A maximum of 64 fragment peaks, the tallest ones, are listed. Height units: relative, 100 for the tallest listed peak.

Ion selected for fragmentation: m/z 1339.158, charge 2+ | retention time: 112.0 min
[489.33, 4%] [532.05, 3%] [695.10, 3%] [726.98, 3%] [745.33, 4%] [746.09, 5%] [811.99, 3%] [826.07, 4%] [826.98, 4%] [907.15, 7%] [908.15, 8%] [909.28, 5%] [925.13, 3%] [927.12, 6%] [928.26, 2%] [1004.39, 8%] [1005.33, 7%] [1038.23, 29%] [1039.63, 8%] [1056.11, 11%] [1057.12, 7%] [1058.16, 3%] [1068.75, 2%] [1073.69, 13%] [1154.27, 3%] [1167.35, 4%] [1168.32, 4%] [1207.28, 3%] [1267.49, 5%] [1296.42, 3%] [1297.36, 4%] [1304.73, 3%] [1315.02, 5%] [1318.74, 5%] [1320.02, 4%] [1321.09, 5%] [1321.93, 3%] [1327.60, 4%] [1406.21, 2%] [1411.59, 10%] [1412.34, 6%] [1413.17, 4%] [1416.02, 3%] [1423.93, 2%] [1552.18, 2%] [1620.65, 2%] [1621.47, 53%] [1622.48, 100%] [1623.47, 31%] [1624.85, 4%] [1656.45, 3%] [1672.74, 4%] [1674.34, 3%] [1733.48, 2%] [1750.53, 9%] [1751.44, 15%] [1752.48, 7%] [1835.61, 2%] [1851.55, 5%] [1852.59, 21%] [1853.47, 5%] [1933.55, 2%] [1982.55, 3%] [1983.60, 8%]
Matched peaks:
y4	745.33
y6 +C[Carbamidomethyl]V	1004.39
y7 +Y	1167.35
y8 +E	1296.42
y9 +D	1411.59
y11 +PI	1621.47
y12 +E	1750.53
y13 +T	1851.55
y14 +M	1982.55
y15(2+) +Y	1073.69
b5	532.05
b6 +Y	695.10
b7 +M	826.07
b8 +T	927.12
b9 +E	1056.11
y12-NH3	1733.48
b9-H2O	1038.23
b8+i	928.26
b9+i	1057.12
Sequence: GFEVVYMTEPIDEYC[Carbamidomethyl]VQQLK[TMT6plex] (confidence 99%)
Modified residues: carbamidomethylation on C15 and a TMT 6/10/11-plex tag on K20
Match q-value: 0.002
Taxon: Mus musculus
Precursor neutral mass: 2676.301 Da

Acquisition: The sample was sourced from Mus musculus. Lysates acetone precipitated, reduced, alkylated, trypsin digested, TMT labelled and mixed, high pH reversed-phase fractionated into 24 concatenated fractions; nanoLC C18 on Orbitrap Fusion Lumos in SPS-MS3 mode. Digest: trypsin. Fragmented by CID. Fragment m/z values are accurate only to about 0.5.